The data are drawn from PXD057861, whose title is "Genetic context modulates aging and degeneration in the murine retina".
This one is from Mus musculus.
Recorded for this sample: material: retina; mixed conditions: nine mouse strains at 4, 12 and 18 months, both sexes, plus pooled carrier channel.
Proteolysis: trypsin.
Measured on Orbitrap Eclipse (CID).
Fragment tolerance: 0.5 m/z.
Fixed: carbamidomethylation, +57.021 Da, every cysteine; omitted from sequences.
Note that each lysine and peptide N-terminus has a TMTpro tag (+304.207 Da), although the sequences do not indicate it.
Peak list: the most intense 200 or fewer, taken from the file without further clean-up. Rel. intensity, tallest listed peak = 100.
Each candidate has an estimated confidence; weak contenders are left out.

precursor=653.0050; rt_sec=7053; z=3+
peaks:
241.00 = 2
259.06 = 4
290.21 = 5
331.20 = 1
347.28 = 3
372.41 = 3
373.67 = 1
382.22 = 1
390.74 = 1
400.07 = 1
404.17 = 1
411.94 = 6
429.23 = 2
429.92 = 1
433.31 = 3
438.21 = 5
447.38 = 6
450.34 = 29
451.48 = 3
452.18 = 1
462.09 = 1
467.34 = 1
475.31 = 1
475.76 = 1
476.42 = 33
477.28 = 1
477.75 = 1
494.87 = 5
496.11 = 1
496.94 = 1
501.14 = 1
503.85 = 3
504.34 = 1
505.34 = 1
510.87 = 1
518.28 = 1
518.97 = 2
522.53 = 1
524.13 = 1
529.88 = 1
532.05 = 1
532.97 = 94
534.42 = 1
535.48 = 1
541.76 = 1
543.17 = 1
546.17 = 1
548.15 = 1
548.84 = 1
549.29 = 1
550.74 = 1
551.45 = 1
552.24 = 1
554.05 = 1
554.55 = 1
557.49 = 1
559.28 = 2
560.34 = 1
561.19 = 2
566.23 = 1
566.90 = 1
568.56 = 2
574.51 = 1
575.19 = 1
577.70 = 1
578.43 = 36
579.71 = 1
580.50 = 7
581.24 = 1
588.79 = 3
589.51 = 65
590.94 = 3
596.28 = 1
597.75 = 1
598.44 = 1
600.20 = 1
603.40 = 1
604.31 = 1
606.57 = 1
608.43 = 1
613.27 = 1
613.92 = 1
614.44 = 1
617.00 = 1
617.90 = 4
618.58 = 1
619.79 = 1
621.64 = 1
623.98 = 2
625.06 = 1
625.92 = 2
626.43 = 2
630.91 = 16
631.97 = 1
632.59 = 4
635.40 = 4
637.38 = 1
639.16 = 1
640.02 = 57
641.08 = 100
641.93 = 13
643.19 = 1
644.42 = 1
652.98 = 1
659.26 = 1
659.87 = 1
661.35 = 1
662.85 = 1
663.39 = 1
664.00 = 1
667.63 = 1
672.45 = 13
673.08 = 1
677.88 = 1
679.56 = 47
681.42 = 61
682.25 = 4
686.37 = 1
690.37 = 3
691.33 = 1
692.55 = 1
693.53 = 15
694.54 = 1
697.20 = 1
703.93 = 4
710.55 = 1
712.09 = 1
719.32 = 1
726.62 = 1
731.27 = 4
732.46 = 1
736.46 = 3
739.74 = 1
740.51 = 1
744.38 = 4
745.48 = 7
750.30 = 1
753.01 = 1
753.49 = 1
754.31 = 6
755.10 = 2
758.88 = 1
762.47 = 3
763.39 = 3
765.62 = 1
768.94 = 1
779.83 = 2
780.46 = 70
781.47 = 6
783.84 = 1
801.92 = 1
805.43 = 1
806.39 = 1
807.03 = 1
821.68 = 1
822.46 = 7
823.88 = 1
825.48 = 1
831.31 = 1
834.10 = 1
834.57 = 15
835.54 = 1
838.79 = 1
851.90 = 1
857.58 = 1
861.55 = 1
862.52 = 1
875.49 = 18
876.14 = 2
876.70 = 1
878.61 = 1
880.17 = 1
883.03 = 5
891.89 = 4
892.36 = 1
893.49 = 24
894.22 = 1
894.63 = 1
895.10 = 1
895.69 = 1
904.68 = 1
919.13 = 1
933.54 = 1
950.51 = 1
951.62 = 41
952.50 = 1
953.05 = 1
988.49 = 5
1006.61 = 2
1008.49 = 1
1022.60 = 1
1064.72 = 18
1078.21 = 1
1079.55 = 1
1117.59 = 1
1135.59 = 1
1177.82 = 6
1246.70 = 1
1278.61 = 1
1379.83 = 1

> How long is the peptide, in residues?
13 amino acid residues.

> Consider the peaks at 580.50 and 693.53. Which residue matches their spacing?
gap=113.03; residue=leucine or isoleucine (L/I); residue mass=113.08

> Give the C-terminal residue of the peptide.
Arginine [R].

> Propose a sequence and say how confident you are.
{"QFLEELLTTQCDR": "99%"}

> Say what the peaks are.
y2 +DR at 290.21, y3 +C at 450.34, y4 +Q at 578.43, y5 +T at 679.56, y6 +T at 780.46, y7 +L at 893.49, y7²⁺ at 447.38, y8 +L at 1006.61, y8²⁺ at 503.85, b2 +QF at 580.50, b3 +L at 693.53, b4 +E at 822.46, b5 +E at 951.62, b5²⁺ at 476.42, b6 +L at 1064.72, b6²⁺ at 532.97, b7 +L at 1177.82, b7²⁺ at 589.51, b8²⁺ +T at 640.02, b11²⁺ +TQC at 834.57, y6-H2O at 762.47, y7-H2O at 875.49, y8-H2O²⁺ at 494.87, y10-H2O²⁺ at 623.98, b8-H2O²⁺ at 630.91, b9-H2O²⁺ at 681.42, b10-H2O²⁺ at 745.48, b12-H2O²⁺ at 883.03, y3 13C at 451.48, b3 13C at 694.54, y6 13C at 781.47, b5 13C at 952.50

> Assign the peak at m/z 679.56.
Ion y5 is the peak at m/z 679.56: the last 5 residues (TQCDR), charge 1+.

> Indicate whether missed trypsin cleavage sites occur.
None.

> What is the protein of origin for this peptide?
Myosin regulatory light chain 11 (Myl11, P97457), residues 118 to 130 (shared; other genes: 1).

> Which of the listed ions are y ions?
y2, y3, y4, y5, y6, y7 and y8.